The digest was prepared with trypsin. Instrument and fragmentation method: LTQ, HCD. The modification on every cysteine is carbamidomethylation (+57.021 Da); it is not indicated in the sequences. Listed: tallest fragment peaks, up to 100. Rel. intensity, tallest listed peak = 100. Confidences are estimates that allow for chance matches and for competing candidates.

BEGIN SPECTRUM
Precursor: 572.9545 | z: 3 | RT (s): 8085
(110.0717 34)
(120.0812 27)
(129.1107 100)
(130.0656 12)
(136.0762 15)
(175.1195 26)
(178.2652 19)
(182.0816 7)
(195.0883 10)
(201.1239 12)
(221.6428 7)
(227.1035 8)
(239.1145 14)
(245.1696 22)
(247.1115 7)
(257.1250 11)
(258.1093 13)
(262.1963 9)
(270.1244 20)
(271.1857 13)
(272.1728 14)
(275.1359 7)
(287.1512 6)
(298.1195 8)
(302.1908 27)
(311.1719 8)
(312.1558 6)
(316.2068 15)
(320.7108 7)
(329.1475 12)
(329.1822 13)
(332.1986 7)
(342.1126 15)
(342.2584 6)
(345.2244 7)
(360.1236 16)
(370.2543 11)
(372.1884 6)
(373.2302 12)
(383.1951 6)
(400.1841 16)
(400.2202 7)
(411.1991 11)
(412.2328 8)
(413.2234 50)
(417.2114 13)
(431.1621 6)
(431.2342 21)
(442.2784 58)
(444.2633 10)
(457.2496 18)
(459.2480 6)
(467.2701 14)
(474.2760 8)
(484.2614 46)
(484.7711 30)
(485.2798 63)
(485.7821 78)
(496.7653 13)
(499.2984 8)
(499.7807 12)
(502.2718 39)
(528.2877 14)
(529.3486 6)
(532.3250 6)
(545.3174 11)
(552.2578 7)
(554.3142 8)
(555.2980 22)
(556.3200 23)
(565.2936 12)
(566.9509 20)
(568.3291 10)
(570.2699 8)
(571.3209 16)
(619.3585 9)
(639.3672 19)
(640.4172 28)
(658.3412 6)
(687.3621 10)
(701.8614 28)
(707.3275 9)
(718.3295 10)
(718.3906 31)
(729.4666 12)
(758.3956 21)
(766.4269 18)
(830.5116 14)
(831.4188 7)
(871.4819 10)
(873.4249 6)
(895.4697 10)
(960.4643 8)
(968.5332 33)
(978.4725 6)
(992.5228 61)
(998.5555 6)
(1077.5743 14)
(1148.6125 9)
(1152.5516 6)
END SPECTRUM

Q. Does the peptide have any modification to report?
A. No modification to report.

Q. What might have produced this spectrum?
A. QWSSVHPEFSFLPR
Chance of being right: 99%
Could also be: none close

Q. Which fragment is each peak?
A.
- 110.07: H immonium
- 120.08: F immonium
- 175.12: y1+
- 272.17: y2+
- 287.15: a2+
- 298.12: b2-NH3+
- 496.77: y8++
- 532.33: y4+
- 565.29: y9++
- 566.95: parent-H2O+++
- 570.27: b5-H2O+
- 619.36: y5+
- 658.34: y11++
- 701.86: y12++
- 707.33: b6-H2O+
- 766.43: y6+
- 895.47: y7+
- 992.52: y8+